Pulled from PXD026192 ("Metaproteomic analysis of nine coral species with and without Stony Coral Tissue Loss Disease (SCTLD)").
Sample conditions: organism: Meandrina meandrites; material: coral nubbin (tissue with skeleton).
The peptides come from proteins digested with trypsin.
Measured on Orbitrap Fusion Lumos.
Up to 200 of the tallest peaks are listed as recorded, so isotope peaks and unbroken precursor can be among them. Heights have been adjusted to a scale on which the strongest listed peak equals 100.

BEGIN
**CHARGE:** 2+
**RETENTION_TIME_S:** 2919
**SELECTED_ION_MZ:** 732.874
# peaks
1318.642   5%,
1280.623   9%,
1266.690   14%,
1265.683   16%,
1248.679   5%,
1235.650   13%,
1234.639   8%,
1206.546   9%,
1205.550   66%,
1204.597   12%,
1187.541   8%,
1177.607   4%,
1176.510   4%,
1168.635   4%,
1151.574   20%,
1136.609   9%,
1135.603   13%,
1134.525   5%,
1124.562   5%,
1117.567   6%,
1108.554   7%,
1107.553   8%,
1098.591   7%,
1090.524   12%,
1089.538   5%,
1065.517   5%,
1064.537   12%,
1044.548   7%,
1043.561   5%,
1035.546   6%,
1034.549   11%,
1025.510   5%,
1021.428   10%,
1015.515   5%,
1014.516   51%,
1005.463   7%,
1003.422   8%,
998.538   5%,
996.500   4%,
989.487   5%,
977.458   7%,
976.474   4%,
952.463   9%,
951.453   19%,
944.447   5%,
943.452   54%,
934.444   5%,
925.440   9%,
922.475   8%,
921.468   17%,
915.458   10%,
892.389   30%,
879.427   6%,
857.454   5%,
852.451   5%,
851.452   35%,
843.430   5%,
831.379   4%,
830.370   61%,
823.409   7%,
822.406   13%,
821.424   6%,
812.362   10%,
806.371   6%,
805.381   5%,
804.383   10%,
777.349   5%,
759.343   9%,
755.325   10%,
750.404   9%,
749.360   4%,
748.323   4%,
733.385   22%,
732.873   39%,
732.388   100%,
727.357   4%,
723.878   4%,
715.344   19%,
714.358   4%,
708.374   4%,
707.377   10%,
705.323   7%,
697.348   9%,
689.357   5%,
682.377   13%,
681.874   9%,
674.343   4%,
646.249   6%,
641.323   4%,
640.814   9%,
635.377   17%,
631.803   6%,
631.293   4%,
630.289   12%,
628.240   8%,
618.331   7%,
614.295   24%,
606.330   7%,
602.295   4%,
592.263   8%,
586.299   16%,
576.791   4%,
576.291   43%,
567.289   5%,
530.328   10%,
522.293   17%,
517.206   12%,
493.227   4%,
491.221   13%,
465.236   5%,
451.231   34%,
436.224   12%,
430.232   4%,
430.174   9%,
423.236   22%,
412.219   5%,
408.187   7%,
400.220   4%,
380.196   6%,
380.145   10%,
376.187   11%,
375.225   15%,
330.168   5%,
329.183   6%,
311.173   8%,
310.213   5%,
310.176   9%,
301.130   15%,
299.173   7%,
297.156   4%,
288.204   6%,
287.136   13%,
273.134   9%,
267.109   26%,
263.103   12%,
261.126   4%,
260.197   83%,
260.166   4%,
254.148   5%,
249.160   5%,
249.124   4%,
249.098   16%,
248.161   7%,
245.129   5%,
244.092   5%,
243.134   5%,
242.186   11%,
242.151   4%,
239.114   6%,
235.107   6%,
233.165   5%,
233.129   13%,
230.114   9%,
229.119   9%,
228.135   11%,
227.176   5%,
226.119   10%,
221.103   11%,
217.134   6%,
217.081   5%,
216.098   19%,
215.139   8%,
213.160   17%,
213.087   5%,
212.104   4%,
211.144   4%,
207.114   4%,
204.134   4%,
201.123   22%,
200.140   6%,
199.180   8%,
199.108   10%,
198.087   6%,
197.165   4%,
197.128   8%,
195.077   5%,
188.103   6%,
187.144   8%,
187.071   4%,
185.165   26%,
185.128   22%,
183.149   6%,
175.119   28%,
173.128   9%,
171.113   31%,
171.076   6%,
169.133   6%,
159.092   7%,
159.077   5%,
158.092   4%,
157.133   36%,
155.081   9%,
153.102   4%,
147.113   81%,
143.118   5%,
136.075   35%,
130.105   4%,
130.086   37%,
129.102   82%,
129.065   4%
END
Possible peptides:
1. ALEHYTDIFDIK (high)
Mods: none
Chemical formula: C68H101N15O21
Calculated mass: 1463.7296 Da
Share of listed intensity explained: 52%
Bonds covered: 11 of 11
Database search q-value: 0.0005
Annotated peaks:
147.113 y(1)
260.197 y(2)
375.225 y(3)
522.293 y(4)
635.377 y(5)
750.404 y(6)
851.452 y(7)
1014.516 y(8)
1151.574 y(9)
576.291 y(9)++
1280.623 y(10)
640.814 y(10)++
697.348 y(11)++
185.128 b(2)
451.231 b(4)
614.295 b(5)
715.344 b(6)
830.370 b(7)
943.452 b(8)
1090.524 b(9)
1205.550 b(10)
1318.642 b(11)
129.102 y(1)-H2O
130.086 y(1)-NH3
242.186 y(2)-H2O
996.500 y(8)-H2O
567.289 y(9)-H2O++
631.803 y(10)-H2O++
812.362 b(7)-H2O
925.440 b(8)-H2O
1187.541 b(10)-H2O
157.133 a(2)
423.236 a(4)
586.299 a(5)
915.458 a(8)
732.873 precursor++
201.123 DI-CO internal
215.139 LE-CO internal
217.081 TD internal
229.119 DI internal
235.107 FD-CO internal
239.114 EH-CO internal
243.134 LE internal
249.098 EH-H2O internal
263.103 FD internal
267.109 EH internal
273.134 HY-CO internal
301.130 HY internal
330.168 TDI internal
376.187 DIF internal
380.145 YTD internal
380.196 LEH internal
430.174 EHY internal
493.227 YTDI internal
517.206 HYTD internal
136.075 imm Y
130.105 y(1)-H2O iso1
576.791 y(9)++ iso1
831.379 b(7) iso1
852.451 y(7) iso1
1015.515 y(8) iso1
1206.546 b(10) iso1